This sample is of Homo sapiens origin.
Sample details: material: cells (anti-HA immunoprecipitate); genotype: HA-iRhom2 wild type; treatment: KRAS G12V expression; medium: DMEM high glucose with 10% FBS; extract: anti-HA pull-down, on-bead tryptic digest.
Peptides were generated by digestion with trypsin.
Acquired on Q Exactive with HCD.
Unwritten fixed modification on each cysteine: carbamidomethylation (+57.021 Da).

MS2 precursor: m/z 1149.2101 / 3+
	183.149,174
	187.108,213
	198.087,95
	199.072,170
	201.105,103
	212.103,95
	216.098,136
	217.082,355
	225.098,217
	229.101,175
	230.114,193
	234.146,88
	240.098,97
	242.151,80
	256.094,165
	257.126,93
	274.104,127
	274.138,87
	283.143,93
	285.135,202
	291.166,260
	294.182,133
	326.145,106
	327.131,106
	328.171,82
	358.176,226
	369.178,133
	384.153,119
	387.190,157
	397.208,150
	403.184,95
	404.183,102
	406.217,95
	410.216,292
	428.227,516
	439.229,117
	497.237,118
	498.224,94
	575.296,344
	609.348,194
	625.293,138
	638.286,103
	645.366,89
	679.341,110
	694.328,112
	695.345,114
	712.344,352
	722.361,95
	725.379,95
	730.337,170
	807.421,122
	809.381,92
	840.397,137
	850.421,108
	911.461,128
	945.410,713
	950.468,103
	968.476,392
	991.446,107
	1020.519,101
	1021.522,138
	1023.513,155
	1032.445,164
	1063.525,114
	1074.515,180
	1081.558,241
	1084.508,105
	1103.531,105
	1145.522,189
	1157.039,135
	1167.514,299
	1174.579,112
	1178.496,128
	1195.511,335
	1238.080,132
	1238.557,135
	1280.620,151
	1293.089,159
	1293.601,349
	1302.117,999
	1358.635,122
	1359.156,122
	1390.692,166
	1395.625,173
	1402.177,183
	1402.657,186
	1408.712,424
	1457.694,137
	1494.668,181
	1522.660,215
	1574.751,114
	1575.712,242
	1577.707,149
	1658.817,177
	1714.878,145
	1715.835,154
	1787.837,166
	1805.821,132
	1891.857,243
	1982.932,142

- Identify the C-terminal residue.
  That is lysine (K).

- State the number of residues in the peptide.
  It contains 31 residues.

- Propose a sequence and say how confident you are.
  LGDTQQSIPGNEERFDSYPMVLGAQHFHSGK
Probability: 90%
Other contenders: -

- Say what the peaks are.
  291.166 -> y3; 428.227 -> y4; 575.296 -> y5; 712.344 -> y6; 911.461 -> y8; 968.476 -> y9; 1081.558 -> y10; 1408.712 -> y13; 1658.817 -> y15; 1103.531 -> y19^2; 1302.117 -> y23^2; 1358.635 -> y24^2; 1402.177 -> y25^2; 387.190 -> b4; 730.337 -> b7; 1787.837 -> b16; 187.108 -> y2-17; 274.138 -> y3-17; 410.216 -> y4-18; 950.468 -> y9-18; 1390.692 -> y13-18; 1293.089 -> y23-18^2; 1293.601 -> y23-17^2; 1457.694 -> y26-17^2; 369.178 -> b4-18; 497.237 -> b5-18; 498.224 -> b5-17; 625.293 -> b6-18; 1359.156 -> b25-17^2; 198.087 -> int. QS-18; 199.072 -> int. DT-18; 201.105 -> int. PM-28; 212.103 -> int. TQ-18; 216.098 -> int. QS; 217.082 -> int. DT; 225.098 -> int. HS; 229.101 -> int. PM; 230.114 -> int. TQ; 242.151 -> int. LGA; 256.094 -> int. GDT-18; 257.126 -> int. QQ; 274.104 -> int. GDT; 285.135 -> int. HF; 328.171 -> int. PMV; 358.176 -> int. TQQ

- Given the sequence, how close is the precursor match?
  -2.1 ppm, based on a calculated m/z of 1149.2125.